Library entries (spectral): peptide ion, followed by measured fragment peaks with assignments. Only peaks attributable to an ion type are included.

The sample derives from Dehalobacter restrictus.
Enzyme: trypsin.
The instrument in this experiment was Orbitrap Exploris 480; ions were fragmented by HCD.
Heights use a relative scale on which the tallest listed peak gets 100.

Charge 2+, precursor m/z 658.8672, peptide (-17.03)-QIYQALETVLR
136.076 <100%> [imm. Y]
158.092 <2%> [y1-NH3]
172.108 <2%> [internal QA-CO]
173.128 <1%> [internal TV-CO]
175.119 <18%> [y1]
185.128 <2%> [internal AL]
197.129 <7%> [a2]
200.103 <4%> [internal QA]
201.123 <2%> [internal TV]
213.159 <1%> [internal VL]
215.139 <2%> [internal LE-CO]
225.124 <2%> [b2]
243.134 <3%> [internal LE]
271.177 <4%> [y2-NH3]
288.203 <10%> [y2]
292.129 <39%> [internal YQ]
313.187 <1%> [internal QAL]
326.171 <1%> [internal LET-H2O]
344.182 <1%> [internal LET]
360.192 <3%> [a3]
363.167 <5%> [internal YQA]
387.272 <7%> [y3]
388.187 <17%> [b3]
405.213 <12%> [internal IYQ]
456.269 <10%> [y8-H2O^2]
488.319 <28%> [y4]
516.245 <18%> [b4]
570.256 <2%> [b5-NH3]
587.282 <23%> [b5]
599.350 <5%> [y5-H2O]
617.361 <47%> [y5]
700.364 <1%> [b6]
712.436 <2%> [y6-H2O]
730.445 <62%> [y6]
783.472 <3%> [y7-H2O]
784.459 <2%> [y7-NH3]
801.482 <83%> [y7]
911.529 <2%> [y8-H2O]
912.516 <19%> [y8-NH3]
929.541 <18%> [y8]
1092.605 <2%> [y9]
Reliability: secure, 99%

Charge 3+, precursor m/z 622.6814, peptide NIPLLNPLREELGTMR
143.118 <12%> [internal LG-CO]
171.113 <6%> [internal LG]
175.119 <11%> [y1]
183.149 <18%> [internal IP-CO]
199.180 <6%> [internal LL-CO]
200.139 <58%> [a2]
211.144 <13%> [internal IP]
227.176 <3%> [internal LL]
228.135 <9%> [b2]
306.159 <2%> [y2]
324.229 <3%> [internal IPL]
438.271 <3%> [b4]
546.971 <8%> [y14^3]
577.313 <4%> [y5]
601.322 <13%> [y10^2]
649.829 <2%> [y11-NH3^2]
658.342 <13%> [y11^2]
714.885 <31%> [y12^2]
771.426 <18%> [y13^2]
811.444 <5%> [y14-NH3^2]
819.953 <100%> [y14^2]
1184.609 <4%> [y10-NH3]
Reliability: secure, 99%

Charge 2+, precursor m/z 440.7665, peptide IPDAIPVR
175.119 <14%> [y1]
183.149 <8%> [a2]
185.092 <16%> [internal PD-CO]
197.129 <2%> [internal PV]
211.144 <5%> [b2]
213.087 <26%> [internal PD]
274.188 <1%> [y2]
284.124 <32%> [internal PDA]
326.172 <2%> [b3]
353.230 <1%> [y3-H2O]
354.214 <13%> [y3-NH3]
369.213 <13%> [a4]
371.240 <61%> [y3]
375.218 <1%> [y7-H2O^2]
384.224 <84%> [y7^2]
397.208 <11%> [b4]
484.324 <17%> [y4]
555.361 <69%> [y5]
653.363 <1%> [y6-NH3]
670.388 <100%> [y6]
750.417 <1%> [y7-NH3]
767.440 <51%> [y7]
Reliability: secure, 99%